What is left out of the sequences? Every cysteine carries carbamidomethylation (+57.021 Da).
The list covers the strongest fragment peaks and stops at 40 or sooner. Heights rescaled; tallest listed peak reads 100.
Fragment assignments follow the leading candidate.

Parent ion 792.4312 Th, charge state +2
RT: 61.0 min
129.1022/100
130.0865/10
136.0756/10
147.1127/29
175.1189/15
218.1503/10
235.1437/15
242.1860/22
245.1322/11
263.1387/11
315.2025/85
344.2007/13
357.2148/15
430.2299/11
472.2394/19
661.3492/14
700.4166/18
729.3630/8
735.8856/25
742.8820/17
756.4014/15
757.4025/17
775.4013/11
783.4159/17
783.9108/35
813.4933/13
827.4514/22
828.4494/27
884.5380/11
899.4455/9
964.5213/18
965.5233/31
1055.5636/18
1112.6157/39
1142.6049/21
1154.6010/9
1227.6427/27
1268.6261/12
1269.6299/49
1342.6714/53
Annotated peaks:
1342.6714 y13
1112.6157 y11
783.9108 precursor-NH3++
1227.6427 y12
735.8856 y14++
242.1860 b2
472.2394 b4
783.4159 precursor-H2O++
175.1189 y1
357.2148 b3
813.4933 y7
884.5380 y8
Likeliest peptide: LKDN[Deamidated]GGNAINLNALR
Reliability: secure
Alternatives: nothing close
Modified residues: deamidation on N4
Molecular formula: C66H114N22O23
Error: +3.2 ppm
Bonds covered: 7 of 14
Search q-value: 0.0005
Observed mass: 1582.848 Da

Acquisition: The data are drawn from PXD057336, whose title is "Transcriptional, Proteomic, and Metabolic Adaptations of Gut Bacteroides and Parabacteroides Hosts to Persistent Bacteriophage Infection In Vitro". Digest: trypsin. MS2 spectra: HCD, acquired on Orbitrap Exploris 480.